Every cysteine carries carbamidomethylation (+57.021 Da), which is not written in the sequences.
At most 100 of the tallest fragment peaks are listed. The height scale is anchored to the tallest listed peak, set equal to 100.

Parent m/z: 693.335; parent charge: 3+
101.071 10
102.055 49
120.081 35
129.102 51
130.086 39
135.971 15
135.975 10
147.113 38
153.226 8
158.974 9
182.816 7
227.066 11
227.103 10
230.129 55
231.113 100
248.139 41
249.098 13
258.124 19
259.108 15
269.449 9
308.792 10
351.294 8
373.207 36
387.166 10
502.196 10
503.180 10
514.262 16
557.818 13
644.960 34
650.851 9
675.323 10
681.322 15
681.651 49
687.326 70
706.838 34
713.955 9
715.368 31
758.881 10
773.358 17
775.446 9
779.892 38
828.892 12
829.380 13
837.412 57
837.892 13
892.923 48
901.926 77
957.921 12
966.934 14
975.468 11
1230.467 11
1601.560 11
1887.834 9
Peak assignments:
  147.113 y(1)
  373.207 y(3)
  557.818 y(9)++
  650.851 y(11)++
  715.368 y(12)++
  779.892 y(13)++
  837.412 y(14)++
  975.468 y(16)++
  901.926 b(15)++
  129.102 y(1)-H2O
  130.086 y(1)-NH3
  828.892 y(14)-NH3++
  258.124 b(2)-H2O
  259.108 b(2)-NH3
  387.166 b(3)-H2O
  502.196 b(4)-H2O
  503.180 b(4)-NH3
  957.921 b(16)-NH3++
  101.071 a(1)
  248.139 a(2)
  687.326 parent-H2O+++
  227.103 int. PE
  102.055 E immonium
  120.081 F immonium
Call: QFEDEEGEERTRAKPEK
Posterior probability: 99%
Lower-ranked matches: none
PTMs: none
Molecular formula: C86H136N26O34
Calculated mass: 2076.9712 Da
Matched intensity: 55%
Bond coverage: 9 of 16
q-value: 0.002
Species: Mus musculus
Observed mass: 2076.983 Da

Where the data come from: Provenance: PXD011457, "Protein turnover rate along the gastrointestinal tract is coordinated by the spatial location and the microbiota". The biological material was derived from Mus musculus. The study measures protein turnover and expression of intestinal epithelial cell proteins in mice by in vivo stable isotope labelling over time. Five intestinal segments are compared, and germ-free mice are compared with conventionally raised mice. Conditions of this sample: fraction: SAX fraction pH 3. Proteolysis was carried out with trypsin. Precursors were fragmented using HCD.